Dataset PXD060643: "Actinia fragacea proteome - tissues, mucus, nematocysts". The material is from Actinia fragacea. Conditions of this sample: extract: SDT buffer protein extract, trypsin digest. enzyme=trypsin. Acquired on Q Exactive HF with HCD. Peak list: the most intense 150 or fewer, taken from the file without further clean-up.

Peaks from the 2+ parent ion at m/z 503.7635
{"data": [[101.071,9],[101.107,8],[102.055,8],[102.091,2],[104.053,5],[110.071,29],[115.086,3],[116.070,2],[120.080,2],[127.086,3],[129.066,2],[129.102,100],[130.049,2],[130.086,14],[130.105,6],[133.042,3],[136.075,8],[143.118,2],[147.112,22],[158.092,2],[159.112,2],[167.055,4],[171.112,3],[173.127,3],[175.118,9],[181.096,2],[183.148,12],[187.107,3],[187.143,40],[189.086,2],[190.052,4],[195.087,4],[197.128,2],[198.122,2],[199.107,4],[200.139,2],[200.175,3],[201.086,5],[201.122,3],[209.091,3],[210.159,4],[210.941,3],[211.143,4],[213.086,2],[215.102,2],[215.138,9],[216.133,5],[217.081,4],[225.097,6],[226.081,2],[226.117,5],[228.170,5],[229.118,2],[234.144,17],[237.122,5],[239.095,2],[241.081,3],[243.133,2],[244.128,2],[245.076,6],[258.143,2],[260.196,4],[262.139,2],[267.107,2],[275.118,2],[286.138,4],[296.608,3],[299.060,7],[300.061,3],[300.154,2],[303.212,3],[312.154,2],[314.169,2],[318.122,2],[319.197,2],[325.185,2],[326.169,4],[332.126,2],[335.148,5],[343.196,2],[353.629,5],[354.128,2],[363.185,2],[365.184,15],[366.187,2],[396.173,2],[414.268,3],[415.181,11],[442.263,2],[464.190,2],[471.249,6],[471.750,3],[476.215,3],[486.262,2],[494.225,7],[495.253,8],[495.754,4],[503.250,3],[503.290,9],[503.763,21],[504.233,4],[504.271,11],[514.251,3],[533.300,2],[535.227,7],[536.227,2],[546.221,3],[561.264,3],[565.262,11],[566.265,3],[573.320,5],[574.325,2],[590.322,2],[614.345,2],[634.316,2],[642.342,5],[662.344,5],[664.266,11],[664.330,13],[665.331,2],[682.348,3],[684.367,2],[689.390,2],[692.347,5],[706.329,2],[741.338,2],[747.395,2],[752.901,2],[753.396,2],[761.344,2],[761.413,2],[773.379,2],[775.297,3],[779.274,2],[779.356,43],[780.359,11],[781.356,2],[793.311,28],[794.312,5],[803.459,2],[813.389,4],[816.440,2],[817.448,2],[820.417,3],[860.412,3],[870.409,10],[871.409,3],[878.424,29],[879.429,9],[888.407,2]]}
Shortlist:
- KVDVAEMSK 0.99
Mods: none | Error: -4.0 ppm | Intensity explained: 49% | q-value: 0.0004 | From protein: Glutamic acid-rich protein-like (LOC116308865, A0A6P8J654) | Location: 76-84 | Order taken from the database: none
Interpreted peaks: 147.112 y1, 234.144 y2, 365.184 y3, 494.225 y4, 565.262 y5, 664.330 y6, 779.356 y7, 878.424 y8, 228.170 b2, 343.196 b3, 442.263 b4, 642.342 b6, 773.379 b7, 860.412 b8, 129.102 y1-H2O, 130.086 y1-NH3, 216.133 y2-H2O, 476.215 y4-H2O, 761.344 y7-H2O, 210.159 b2-H2O, 211.143 b2-NH3, 325.185 b3-H2O, 326.169 b3-NH3, 101.107 a1, 200.175 a2, 414.268 a4, 614.345 a6, 495.253 parent-NH3++, 503.763 parent++, 286.138 int. DVA, 300.154 int. VAE, 314.169 int. VDV, 332.126 int. AEM, 415.181 int. DVAE, 102.055 imm(E), 104.053 imm(M), 130.105 y1-H2O isotope, 366.187 y3 isotope, 495.754 parent-NH3++ isotope, 566.265 y5 isotope, 665.331 y6 isotope, 780.359 y7 isotope, 781.356 y7 2nd isotope, 879.429 y8 isotope